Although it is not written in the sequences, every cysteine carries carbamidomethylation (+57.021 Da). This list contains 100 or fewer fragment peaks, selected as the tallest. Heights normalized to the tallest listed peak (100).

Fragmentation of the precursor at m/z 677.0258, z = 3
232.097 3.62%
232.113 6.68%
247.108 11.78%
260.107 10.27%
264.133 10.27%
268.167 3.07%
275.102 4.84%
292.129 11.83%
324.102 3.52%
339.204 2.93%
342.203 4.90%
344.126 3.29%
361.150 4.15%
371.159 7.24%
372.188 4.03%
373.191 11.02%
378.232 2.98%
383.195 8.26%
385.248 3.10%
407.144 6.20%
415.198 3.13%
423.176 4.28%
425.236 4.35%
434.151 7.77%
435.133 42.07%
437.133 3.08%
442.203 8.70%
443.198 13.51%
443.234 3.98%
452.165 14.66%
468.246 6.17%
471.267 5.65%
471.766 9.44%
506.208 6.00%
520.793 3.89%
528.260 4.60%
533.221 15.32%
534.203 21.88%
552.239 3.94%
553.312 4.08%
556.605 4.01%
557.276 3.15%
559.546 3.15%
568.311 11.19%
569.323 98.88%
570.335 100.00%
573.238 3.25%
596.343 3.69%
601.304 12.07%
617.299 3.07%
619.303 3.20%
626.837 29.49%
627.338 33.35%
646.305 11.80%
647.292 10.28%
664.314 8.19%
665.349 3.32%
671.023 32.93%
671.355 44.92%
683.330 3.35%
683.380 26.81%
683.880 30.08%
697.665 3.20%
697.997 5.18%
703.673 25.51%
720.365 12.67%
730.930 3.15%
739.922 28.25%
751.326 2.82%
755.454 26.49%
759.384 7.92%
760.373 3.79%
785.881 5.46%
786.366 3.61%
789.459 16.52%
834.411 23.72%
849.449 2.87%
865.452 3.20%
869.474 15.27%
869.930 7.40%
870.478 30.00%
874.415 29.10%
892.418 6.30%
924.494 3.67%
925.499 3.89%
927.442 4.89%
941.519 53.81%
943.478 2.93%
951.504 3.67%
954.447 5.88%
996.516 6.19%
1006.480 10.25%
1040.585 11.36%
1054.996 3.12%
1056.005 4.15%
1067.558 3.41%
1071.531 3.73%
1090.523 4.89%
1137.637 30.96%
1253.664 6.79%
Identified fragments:
| m/z | ion |
|---|---|
| 232.113 | internal CV-CO |
| 260.107 | internal CV |
| 264.133 | a2+ |
| 268.167 | internal PVA |
| 275.102 | b2-NH3+ |
| 292.129 | b2+ |
| 324.102 | internal YC |
| 339.204 | internal PQL |
| 342.203 | internal ILD |
| 372.188 | internal ADGK |
| 373.191 | internal CVI |
| 378.232 | y7++ |
| 383.195 | internal DPVA |
| 434.151 | b3-H2O+ |
| 435.133 | b3-NH3+ |
| 452.165 | b3+ |
| 471.267 | y9++ |
| 520.793 | y10++ |
| 533.221 | b4-H2O+ |
| 534.203 | b4-NH3+ |
| 553.312 | y5-NH3+ |
| 568.311 | internal PVADGK |
| 569.323 | y11++ |
| 570.335 | y5+ |
| 626.837 | y12++ |
| 627.338 | y12++ 13C |
| 646.305 | b5-H2O+ |
| 647.292 | b5-NH3+ |
| 664.314 | b5+ |
| 671.023 | precursor-H2O+++ |
| 671.355 | precursor-NH3+++ |
| 683.380 | y13++ |
| 683.880 | y13++ 13C |
| 739.922 | y14++ |
| 755.454 | y7+ |
| 759.384 | b6-H2O+ |
| 760.373 | b6-NH3+ |
| 789.459 | y15++ |
| 834.411 | b15-NH3++ |
| 869.474 | y16++ |
| 870.478 | y8+ |
| 874.415 | b7-H2O+ |
| 892.418 | b7+ |
| 924.494 | y9-NH3+ |
| 925.499 | y9-NH3+ 13C |
| 941.519 | y9+ |
| 1040.585 | y10+ |
| 1071.531 | b9-NH3+ |
| 1137.637 | y11+ |
Likeliest peptide: QYCVILDPVADGKPQLGR
Confidence: 99%
Molecular formula: C89H145N25O27S
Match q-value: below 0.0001
Neutral mass: 2028.056 Da

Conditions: Origin (species): Adineta vaga. Recorded for this sample: material: whole animal soluble protein extract. Digestion of the proteins employed trypsin. Instrument = timsTOF Pro.